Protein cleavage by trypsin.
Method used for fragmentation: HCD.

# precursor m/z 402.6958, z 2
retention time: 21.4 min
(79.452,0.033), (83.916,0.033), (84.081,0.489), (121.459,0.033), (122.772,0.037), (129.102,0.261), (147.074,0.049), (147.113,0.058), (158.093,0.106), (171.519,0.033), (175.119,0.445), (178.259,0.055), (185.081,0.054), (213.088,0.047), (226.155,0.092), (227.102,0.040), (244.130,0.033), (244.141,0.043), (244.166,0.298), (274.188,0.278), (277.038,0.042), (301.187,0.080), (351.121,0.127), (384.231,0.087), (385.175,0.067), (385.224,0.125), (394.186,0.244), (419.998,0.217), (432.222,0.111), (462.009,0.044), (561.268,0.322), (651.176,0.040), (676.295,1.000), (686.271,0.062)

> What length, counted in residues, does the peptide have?
Number of residues: 7.

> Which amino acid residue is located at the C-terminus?
It is arginine (R).

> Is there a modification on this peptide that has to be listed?
Negative.

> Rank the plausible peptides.
KDAEADR [90%]

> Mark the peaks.
y1+ at 175.12, y5+ at 561.27, y6+ at 676.30, b2+ at 244.13, y1-NH3+ at 158.09, b2-NH3+ at 227.10, prec-NH3++ at 394.19, immonium K-NH3 at 84.08

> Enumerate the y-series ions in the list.
y1, y5 and y6.

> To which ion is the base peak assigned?
The peak at m/z 676.295 belongs to y6+, i.e. the last 6 residues (DAEADR), charge 1+.